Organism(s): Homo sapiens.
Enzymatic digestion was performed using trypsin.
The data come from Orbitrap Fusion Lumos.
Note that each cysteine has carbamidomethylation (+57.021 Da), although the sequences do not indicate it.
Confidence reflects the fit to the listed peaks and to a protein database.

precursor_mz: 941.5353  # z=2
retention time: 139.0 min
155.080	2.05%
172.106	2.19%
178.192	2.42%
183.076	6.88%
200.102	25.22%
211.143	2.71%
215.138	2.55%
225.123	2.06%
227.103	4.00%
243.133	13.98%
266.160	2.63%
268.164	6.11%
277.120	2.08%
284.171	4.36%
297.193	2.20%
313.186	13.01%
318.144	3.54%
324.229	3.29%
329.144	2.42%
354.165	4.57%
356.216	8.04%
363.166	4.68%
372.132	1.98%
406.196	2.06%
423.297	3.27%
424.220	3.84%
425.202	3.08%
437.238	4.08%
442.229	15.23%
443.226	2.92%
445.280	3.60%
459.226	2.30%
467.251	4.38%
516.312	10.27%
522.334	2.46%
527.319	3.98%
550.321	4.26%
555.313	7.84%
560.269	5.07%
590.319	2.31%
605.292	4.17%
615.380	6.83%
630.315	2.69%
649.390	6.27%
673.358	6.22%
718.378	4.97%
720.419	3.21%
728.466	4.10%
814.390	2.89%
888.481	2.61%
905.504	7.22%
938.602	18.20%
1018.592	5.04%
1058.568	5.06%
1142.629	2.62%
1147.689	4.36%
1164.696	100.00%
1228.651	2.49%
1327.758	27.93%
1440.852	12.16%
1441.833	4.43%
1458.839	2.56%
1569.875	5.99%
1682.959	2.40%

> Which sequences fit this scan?
AQLELYPEPLLVANAIK
Assignment confidence: confident, 99%

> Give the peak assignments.
445.280  y4
516.312  y5
615.380  y6
728.466  y7
938.602  y9
1164.696  y11
1327.758  y12
1440.852  y13
1569.875  y14
1682.959  y15
200.102  b2
313.186  b3
442.229  b4
555.313  b5
718.378  b6
183.076  b2-17
424.220  b4-18
425.202  b4-17
172.106  a2
527.319  a5
211.143  internal PL
215.138  internal LE-28
225.123  internal LE-18
227.103  internal PE
243.133  internal LE
324.229  internal PLL
356.216  internal LEL
406.196  internal ELY
423.297  internal PLLV
437.238  internal PEPL
550.321  internal PEPLL
649.390  internal PEPLLV

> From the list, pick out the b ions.
b2, b3, b4, b5 and b6.

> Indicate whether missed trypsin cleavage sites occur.
It has none.